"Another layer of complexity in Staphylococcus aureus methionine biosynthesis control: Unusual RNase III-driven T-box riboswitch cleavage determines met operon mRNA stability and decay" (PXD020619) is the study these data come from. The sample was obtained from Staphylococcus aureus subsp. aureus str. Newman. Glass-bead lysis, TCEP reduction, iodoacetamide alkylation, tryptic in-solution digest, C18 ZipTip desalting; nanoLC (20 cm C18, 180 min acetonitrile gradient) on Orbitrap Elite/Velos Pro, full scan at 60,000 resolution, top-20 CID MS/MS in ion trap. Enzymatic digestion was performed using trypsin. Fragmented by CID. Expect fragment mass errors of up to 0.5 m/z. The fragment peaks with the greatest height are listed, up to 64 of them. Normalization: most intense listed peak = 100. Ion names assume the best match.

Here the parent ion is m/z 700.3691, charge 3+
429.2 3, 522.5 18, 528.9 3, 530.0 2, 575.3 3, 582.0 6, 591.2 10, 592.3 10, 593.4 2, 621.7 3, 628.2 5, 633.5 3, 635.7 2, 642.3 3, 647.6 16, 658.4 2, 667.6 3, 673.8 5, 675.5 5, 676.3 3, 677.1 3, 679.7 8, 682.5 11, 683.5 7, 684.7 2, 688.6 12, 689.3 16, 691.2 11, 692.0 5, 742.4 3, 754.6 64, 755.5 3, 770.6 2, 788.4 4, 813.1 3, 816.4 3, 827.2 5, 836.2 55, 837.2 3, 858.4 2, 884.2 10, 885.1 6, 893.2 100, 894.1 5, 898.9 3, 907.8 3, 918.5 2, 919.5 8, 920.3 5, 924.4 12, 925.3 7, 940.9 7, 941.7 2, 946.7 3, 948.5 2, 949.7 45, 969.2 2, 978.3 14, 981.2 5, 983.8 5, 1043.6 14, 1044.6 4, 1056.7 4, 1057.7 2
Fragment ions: 429.2 (b4); 522.5 (y12^2); 591.2 (y13^2); 592.3 (b5); 593.4 (b5+i); 647.6 (y14^2); 689.3 (b13-H2O^2 or b13-NH3^2); 754.6 (y16^2); 836.2 (y17^2); 884.2 (y18-H2O^2); 893.2 (y18^2); 919.5 (b8); 920.3 (b8+i); 949.7 (y19^2); 978.3 (y20^2); 1043.6 (y12); 1044.6 (y12+i)
Candidate peptides:
1) [Carbamidomethyl]-SGLNYTILHPGALTNAAGSGK (0.80)